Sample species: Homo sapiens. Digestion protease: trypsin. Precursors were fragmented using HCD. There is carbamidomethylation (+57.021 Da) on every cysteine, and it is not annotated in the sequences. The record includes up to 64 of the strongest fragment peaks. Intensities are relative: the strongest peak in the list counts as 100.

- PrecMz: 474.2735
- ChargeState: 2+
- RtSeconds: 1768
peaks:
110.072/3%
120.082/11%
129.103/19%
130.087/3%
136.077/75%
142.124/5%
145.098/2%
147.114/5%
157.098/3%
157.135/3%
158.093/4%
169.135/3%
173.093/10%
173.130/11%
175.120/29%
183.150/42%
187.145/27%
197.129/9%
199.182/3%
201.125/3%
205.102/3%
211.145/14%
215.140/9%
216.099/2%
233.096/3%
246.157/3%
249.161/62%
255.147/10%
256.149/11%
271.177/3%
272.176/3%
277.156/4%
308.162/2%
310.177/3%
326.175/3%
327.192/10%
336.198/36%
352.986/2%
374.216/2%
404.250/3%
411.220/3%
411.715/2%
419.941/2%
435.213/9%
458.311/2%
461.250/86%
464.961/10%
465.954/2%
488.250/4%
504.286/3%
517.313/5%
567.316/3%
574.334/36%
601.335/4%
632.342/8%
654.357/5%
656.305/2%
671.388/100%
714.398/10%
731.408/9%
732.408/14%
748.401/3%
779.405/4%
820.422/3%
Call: YLPLSQAR, very high
Chemical formula: C43H70N12O12 | Precursor error: +9.3 ppm
Peak identities:
ion	m/z
y1	175.120
y2	246.157
y3	374.216
y4	461.250
y6	671.388
y6^2	336.198
b2	277.156
y1-NH3	158.093
y6-NH3	654.357
y6-H2O^2	327.192
a2	249.161
internal LS-CO	173.130
internal LP-CO	183.150
internal LS	201.125
internal LP	211.145
internal SQ	216.099
imm. Y	136.077